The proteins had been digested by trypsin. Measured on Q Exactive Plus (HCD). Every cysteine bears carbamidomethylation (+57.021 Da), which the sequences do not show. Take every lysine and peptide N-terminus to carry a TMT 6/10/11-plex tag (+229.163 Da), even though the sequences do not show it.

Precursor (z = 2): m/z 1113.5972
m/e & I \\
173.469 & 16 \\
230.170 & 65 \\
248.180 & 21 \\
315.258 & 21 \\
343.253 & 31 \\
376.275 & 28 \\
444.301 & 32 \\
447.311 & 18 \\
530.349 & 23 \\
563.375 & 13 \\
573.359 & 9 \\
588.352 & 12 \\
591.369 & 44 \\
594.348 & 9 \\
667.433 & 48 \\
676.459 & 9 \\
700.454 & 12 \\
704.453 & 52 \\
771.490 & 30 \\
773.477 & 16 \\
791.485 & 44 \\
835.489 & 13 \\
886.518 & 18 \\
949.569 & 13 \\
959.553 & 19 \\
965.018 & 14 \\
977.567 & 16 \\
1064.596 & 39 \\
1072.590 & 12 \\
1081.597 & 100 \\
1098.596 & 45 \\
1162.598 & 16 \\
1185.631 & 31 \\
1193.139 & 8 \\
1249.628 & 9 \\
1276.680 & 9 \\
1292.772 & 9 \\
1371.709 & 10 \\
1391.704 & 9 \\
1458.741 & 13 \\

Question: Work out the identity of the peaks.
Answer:
230.170	cleaved tag
315.258	a(1)
343.253	b(1)
376.275	y(1)
444.301	b(2)
447.311	y(2)
530.349	y(3)-CH4SO
563.375	a(3)
573.359	b(3)-H2O
591.369	b(3)
594.348	y(3)
676.459	a(4)
700.454	y(5)-CH4SO
704.453	b(4)
771.490	y(6)-CH4SO
773.477	b(5)-H2O
791.485	b(5)
835.489	y(6)
886.518	y(7)-CH4SO
949.569	a(6)
959.553	b(6)-H2O
977.567	b(6)
1064.596	b(7)
1081.597	precursor-CH4SO^2+
1098.596	y(9)-CH4SO
1162.598	y(9)
1185.631	y(10)-CH4SO
1249.628	y(10)
1276.680	b(9)
1371.709	y(11)-CH4SO
1391.704	b(10)
1458.741	y(12)-CH4SO

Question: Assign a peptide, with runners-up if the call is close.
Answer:
- ITFLSWSPDDAGIM(ox)AK - 99%

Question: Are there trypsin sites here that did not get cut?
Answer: No, none.